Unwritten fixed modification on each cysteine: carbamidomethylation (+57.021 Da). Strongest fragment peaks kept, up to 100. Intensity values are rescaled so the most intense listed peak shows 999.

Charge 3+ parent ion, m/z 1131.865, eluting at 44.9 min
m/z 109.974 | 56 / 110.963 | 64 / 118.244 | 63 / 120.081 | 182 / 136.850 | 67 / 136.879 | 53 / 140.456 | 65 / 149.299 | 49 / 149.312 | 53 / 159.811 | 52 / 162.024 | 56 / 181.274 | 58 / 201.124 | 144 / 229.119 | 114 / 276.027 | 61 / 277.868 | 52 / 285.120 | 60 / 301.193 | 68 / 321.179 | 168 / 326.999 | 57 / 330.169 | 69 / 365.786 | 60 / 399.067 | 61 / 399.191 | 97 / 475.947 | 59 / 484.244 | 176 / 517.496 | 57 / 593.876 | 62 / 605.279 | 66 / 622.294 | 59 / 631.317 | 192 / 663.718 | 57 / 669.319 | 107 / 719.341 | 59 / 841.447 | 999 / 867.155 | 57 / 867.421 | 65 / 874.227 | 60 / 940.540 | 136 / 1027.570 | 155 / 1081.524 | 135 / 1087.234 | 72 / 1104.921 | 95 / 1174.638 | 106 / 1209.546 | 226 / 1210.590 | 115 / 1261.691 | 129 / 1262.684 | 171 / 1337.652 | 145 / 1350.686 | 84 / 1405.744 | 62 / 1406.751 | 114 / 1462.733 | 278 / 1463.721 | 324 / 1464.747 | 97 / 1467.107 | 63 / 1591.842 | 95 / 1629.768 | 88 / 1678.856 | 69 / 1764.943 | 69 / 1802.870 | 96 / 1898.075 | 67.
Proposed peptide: DLTSLGHNENQQGSFSSQGGSSFSVPIFYSSK at M+1 (0.90)
PTMs: none; Formula: C147H218N40O53; Theoretical neutral mass: 3391.5593 Da; Cleavages seen: 12 of 31; From protein: Complement component C6 (C6, P13671); Location: 257-288; Measured neutral mass: 3392.573 Da (M+1 peak); Order not fixed by the main ion series: D1-L2, S4-Q11, G13-Q18, G19-S22, P26-I27, S30-K32
Assigned peaks:
y3 321.18
y4 484.24
y5 631.32
y7 841.45
y8 940.54
y9 1027.57
y10 1174.64
y14 1462.73
b2 229.12
b3 330.17
b11 1209.55
b11++ 605.28
b12++ 669.32
b4-H2O 399.19
a2 201.12
imm(F) 120.08

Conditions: The sample originates from Homo sapiens. The digestion used trypsin. Ion dissociation was performed by HCD.